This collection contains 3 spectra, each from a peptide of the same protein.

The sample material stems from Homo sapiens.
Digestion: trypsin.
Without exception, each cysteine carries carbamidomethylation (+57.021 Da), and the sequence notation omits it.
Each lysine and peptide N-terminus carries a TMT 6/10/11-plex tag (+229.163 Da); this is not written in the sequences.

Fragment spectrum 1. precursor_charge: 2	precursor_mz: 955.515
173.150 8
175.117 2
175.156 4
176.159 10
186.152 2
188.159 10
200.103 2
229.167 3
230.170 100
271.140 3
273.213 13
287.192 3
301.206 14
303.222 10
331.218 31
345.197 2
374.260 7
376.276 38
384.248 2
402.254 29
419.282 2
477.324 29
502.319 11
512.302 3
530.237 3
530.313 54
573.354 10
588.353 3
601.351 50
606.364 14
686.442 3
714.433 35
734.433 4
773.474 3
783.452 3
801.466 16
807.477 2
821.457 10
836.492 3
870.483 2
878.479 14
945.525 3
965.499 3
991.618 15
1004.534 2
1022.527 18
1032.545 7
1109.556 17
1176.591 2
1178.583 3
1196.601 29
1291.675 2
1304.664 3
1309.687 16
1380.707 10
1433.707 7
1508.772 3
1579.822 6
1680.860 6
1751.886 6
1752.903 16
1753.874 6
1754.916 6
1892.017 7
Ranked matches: {"TAQALSSGSGSQETK": "very strong, 99%"}
Ion assignments: 200.103 [internal-AQ], 230.170 [whole tag], 271.140 [internal-AQA], 303.222 [a1+], 331.218 [b1+], 374.260 [a2+], 376.276 [y1+], 384.248 [b2-H2O+], 402.254 [b2+], 477.324 [y2+], 502.319 [a3+], 512.302 [b3-H2O+], 530.313 [b3+], 573.354 [a4+], 588.353 [y3-H2O+], 601.351 [b4+], 606.364 [y3+], 686.442 [a5+], 714.433 [b5+], 734.433 [y4+], 773.474 [a6+], 783.452 [b6-H2O+], 801.466 [b6+], 821.457 [y5+], 870.483 [b7-H2O+], 878.479 [y6+], 945.525 [b8+], 965.499 [y7+], 1004.534 [y8-H2O+], 1022.527 [y8+], 1032.545 [b9+], 1109.556 [y9+], 1176.591 [b11+], 1178.583 [y10-H2O+], 1196.601 [y10+], 1291.675 [y11-H2O+], 1304.664 [b12+], 1309.687 [y11+], 1380.707 [y12+], 1433.707 [b13+], 1508.772 [y13+], 1579.822 [y14+]

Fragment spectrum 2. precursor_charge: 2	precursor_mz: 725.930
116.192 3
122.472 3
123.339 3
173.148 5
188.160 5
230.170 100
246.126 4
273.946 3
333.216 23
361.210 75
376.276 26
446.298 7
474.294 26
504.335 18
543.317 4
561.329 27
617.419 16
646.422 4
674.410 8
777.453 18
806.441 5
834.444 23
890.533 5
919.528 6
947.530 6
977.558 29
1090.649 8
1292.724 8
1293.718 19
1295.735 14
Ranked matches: {"MISLCLQK": "very strong, 99%"}
Ion assignments: 230.170 [whole tag], 333.216 [a1+], 361.210 [b1+], 376.276 [y1+], 446.298 [a2+], 474.294 [b2+], 504.335 [y2+], 543.317 [b3-H2O+], 561.329 [b3+], 617.419 [y3+], 674.410 [b4+], 777.453 [y4+], 834.444 [b5+], 890.533 [y5+], 919.528 [a6+], 947.530 [b6+], 977.558 [y6+], 1090.649 [y7+]

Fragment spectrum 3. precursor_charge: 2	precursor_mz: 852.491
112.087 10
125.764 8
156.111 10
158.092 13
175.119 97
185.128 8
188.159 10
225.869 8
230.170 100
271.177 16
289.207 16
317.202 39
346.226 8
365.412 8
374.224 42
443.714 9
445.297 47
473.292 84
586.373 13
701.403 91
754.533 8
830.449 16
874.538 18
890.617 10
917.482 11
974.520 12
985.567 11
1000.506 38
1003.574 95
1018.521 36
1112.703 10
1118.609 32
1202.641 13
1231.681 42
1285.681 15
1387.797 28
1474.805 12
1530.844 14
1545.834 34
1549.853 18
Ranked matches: {"SGVLDESTIATILR": "very strong, 99%"}
Ion assignments: 112.087 [immonium R-NH3], 158.092 [y1-NH3+], 175.119 [y1+], 185.128 [internal-IA], 230.170 [whole tag], 271.177 [y2-NH3+], 289.207 [a1+], 317.202 [b1+], 346.226 [a2+], 374.224 [b2+], 445.297 [a3+], 473.292 [b3+], 586.373 [b4+], 701.403 [b5+], 830.449 [b6+], 874.538 [y8+], 917.482 [b7+], 985.567 [y9-H2O+], 1000.506 [b8-H2O+], 1003.574 [y9+], 1018.521 [b8+], 1118.609 [y10+], 1202.641 [b10+], 1231.681 [y11+], 1285.681 [b11-H2O+], 1387.797 [y13+]

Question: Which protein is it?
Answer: Serine/threonine-protein kinase OSR1 (OXSR1, O95747).

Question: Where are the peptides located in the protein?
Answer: SGVLDESTIATILR (115-128), MISLCLQK (267-274), TAQALSSGSGSQETK (417-431).

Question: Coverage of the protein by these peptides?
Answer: 37 of 527 residues covered (7%).